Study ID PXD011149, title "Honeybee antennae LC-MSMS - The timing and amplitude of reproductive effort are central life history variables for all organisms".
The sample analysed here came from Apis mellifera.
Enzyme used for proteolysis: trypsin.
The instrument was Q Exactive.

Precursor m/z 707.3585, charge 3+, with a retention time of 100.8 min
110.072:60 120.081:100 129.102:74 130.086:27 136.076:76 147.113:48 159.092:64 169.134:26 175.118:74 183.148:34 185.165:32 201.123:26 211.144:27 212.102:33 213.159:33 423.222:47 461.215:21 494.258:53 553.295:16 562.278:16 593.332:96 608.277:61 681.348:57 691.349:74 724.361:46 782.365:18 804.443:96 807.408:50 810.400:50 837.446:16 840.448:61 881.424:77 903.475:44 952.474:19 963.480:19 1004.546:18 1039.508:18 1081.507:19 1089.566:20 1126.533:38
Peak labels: immonium F = 120.08, y1-H2O = 129.10, y1-NH3 = 130.09, y1 = 147.11, a2 = 169.13, y3 = 423.22, b5 = 553.30, y5 = 593.33, b6 = 681.35, y6 = 724.36, b7 = 810.40, y7 = 837.45, b8 = 881.42, y8 = 952.47, y9 = 1039.51, y10 = 1126.53
Leading candidate: VPIDQQEALSSDLMGLFEK - 0.98
Monoisotopic mass: 2119.0507 Da | Precursor mass error: +1.4 ppm | Intensity explained: 42% | Bond coverage: 12 of 18 | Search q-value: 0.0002 | Source protein: Rab GDP dissociation inhibitor (411765, A0A7M7R9B8) | Residues: 118-136 | Organism: Apis mellifera | Order not shown by the fragments: V1-Q5, G15-L16, F17-E18